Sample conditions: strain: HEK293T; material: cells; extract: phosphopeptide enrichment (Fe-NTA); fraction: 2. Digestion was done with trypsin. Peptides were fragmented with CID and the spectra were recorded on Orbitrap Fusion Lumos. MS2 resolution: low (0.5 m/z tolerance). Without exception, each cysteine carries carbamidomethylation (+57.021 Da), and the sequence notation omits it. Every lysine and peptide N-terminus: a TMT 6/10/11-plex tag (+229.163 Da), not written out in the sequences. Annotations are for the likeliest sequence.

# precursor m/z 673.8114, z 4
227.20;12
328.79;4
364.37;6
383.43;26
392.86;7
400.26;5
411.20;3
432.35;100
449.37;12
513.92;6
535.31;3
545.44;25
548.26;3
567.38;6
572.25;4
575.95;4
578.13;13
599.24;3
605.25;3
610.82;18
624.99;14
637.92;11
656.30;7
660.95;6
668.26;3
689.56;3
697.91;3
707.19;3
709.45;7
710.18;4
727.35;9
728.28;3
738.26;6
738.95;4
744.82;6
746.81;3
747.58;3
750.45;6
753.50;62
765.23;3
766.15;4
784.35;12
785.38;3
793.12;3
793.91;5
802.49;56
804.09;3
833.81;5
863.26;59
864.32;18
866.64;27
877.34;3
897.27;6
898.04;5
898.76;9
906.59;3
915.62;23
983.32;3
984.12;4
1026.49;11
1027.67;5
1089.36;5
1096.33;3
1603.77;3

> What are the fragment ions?
y8++ 432.35, b13-H3PO4++ 753.50, y8 863.26, b13++ 802.49, b15-H3PO4++ 866.64, y8-H3PO4++ or y7++ 383.43, y10++ 545.44, b15++ 915.62, y8 isotope 864.32, b6 784.35, b7++ 449.37, y12++ 637.92, b8 1026.49, y16++ 898.76, b5 727.35, b4 656.30, y14++ 750.45, b12++ 738.26, b11-H3PO4++ 660.95, y3 400.26, b8 isotope 1027.67, y15++ 833.81, y10 1089.36, y7 766.15, b6 isotope 785.38, y8-H3PO4 765.23, b3 599.24, b5 isotope 728.28, y7-H3PO4 668.26, b13 1603.77

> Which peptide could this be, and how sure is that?
LQQGAGLES[Phospho]PQGQPEPGAAS[Phospho]PQR
Confidence in the match: almost certain, 99%

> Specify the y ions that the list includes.
y3, y7, y8, y10, y12, y14, y15 and y16.